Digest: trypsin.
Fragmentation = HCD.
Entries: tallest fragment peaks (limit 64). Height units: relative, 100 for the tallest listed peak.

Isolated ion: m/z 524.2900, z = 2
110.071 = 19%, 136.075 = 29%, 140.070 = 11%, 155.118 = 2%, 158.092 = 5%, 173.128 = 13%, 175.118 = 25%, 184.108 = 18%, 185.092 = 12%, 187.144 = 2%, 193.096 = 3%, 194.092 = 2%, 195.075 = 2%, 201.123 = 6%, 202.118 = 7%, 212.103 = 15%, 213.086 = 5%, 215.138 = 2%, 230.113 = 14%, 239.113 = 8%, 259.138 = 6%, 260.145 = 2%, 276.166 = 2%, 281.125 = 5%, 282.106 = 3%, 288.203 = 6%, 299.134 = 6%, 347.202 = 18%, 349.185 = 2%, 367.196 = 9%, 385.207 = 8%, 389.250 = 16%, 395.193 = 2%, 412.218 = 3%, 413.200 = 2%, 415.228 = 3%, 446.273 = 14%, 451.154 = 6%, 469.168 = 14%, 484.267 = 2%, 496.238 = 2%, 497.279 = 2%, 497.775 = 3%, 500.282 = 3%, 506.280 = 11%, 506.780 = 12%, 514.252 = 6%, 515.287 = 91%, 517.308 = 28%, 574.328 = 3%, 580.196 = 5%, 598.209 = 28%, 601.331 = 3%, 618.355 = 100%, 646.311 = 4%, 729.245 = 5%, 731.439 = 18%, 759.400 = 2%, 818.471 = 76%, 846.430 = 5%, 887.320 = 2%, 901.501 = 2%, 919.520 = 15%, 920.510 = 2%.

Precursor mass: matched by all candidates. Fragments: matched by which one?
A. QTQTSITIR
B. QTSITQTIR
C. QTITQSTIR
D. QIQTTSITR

B

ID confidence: fairly high, 90%
Marked peaks:
175.118  y1+
288.203  y2+
389.250  y3+
517.308  y4+
618.355  y5+
731.439  y6+
818.471  y7+
919.520  y8+
230.113  b2+
158.092  y1-NH3+
500.282  y4-NH3+
601.331  y5-NH3+
901.501  y8-H2O+
212.103  b2-H2O+
213.086  b2-NH3+
299.134  b3-H2O+
412.218  b4-H2O+
413.200  b4-NH3+
514.252  b5-NH3+
202.118  a2+
515.287  precursor-H2O++
173.128  int(SI-CO)
187.144  int(IT-CO)
201.123  int(SI)
215.138  int(IT)